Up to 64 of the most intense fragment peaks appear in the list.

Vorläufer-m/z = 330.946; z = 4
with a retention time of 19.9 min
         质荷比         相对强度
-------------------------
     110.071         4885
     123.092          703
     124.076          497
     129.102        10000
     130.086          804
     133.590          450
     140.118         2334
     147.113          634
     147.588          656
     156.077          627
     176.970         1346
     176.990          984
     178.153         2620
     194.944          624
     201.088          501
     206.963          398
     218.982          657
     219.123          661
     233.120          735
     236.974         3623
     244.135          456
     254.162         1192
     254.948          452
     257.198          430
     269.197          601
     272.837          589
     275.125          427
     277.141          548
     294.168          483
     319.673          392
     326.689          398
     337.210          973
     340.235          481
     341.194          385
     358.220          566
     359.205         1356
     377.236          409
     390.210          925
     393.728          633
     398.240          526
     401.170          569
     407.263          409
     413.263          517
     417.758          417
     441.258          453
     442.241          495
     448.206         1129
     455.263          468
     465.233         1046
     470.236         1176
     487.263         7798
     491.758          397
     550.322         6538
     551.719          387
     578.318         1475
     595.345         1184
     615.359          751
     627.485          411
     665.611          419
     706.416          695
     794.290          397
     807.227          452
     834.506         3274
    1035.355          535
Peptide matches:
- HRNGIKKPRSQ [0.99]
Calculated mass: 1319.7534 Da; Matched intensity: 44%; Bonds covered: 6 of 10; Stretches of unproven order: H1-R2, N3-G4, R9-Q11
Peaks accounted for: imm(H) at 110.071, b2²⁺ at 147.588, b4²⁺ at 233.120, y4²⁺ at 244.135, b2-NH3 at 277.141, b2 at 294.168, prec-NH3⁴⁺ at 326.689, int. PRS at 341.194, y3 at 390.210, b7²⁺ at 417.758, int. RNGI at 441.258, b4-NH3 at 448.206, b4 at 465.233, y4-NH3 at 470.236, y4 at 487.263, a5 at 550.322, b5 at 578.318, y5 at 615.359, b6 at 706.416, b7 at 834.506

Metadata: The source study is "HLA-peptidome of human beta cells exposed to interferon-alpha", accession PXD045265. Organism: Homo sapiens. Sample details: strain: ECN90 beta-cell line; material: pancreatic beta cells; treatment: interferon-alpha; fraction: odd HPLC fractions pool. Peptides analyzed as is, no protease digest. Spectrometer: Q Exactive HF.